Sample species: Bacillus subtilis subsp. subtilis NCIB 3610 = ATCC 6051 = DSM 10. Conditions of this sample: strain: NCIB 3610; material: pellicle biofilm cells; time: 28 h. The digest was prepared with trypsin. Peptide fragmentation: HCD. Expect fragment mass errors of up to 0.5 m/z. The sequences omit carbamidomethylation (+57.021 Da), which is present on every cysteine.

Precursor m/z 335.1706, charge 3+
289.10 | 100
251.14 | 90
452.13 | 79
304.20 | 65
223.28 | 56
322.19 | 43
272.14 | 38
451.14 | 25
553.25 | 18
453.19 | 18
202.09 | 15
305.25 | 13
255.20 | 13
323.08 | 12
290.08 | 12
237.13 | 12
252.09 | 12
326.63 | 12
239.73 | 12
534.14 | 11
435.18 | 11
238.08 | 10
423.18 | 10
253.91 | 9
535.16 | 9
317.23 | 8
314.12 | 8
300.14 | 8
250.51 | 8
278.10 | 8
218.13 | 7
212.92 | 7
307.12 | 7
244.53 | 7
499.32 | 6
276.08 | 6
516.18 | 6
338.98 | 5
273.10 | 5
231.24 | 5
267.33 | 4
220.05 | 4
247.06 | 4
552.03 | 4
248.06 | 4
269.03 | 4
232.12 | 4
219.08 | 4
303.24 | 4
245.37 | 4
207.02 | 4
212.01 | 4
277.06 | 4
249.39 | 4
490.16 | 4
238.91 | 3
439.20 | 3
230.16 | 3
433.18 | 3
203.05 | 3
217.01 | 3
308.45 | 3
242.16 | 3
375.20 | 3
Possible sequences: {"HLAETYNR": "confident, 99%"}
PTMs: none | Theoretical neutral mass: 1002.4883 Da | Precursor mass error: +1.7 ppm | Intensity explained: 47% | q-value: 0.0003 | From protein: Transketolase (tkt, P45694) | Residues: 133-140 | Neutral mass: 1002.490 Da | Residues whose order the peaks leave open: H1-L2, N7-R8
Ion assignments:
289.10 | 100 (y2)
251.14 | 90 (b2)
452.13 | 79 (y3)
304.20 | 65 (unassigned)
223.28 | 56 (unassigned)
322.19 | 43 (b3)
272.14 | 38 (y2-NH3)
451.14 | 25 (b4)
553.25 | 18 (y4)
453.19 | 18 (y3 isotope)
202.09 | 15 (unassigned)
305.25 | 13 (unassigned)
255.20 | 13 (unassigned)
323.08 | 12 (unassigned)
290.08 | 12 (unassigned)
237.13 | 12 (unassigned)
252.09 | 12 (unassigned)
326.63 | 12 (unassigned)
239.73 | 12 (unassigned)
534.14 | 11 (unassigned)
435.18 | 11 (y3-NH3)
238.08 | 10 (unassigned)
423.18 | 10 (unassigned)
253.91 | 9 (unassigned)
535.16 | 9 (unassigned)
317.23 | 8 (unassigned)
314.12 | 8 (unassigned)
300.14 | 8 (unassigned)
250.51 | 8 (unassigned)
278.10 | 8 (unassigned)
218.13 | 7 (unassigned)
212.92 | 7 (unassigned)
307.12 | 7 (unassigned)
244.53 | 7 (unassigned)
499.32 | 6 (unassigned)
276.08 | 6 (unassigned)
516.18 | 6 (unassigned)
338.98 | 5 (unassigned)
273.10 | 5 (unassigned)
231.24 | 5 (unassigned)
267.33 | 4 (unassigned)
220.05 | 4 (unassigned)
247.06 | 4 (unassigned)
552.03 | 4 (unassigned)
248.06 | 4 (unassigned)
269.03 | 4 (unassigned)
232.12 | 4 (unassigned)
219.08 | 4 (unassigned)
303.24 | 4 (unassigned)
245.37 | 4 (unassigned)
207.02 | 4 (unassigned)
212.01 | 4 (unassigned)
277.06 | 4 (unassigned)
249.39 | 4 (unassigned)
490.16 | 4 (unassigned)
238.91 | 3 (unassigned)
439.20 | 3 (unassigned)
230.16 | 3 (unassigned)
433.18 | 3 (unassigned)
203.05 | 3 (unassigned)
217.01 | 3 (unassigned)
308.45 | 3 (unassigned)
242.16 | 3 (unassigned)
375.20 | 3 (unassigned)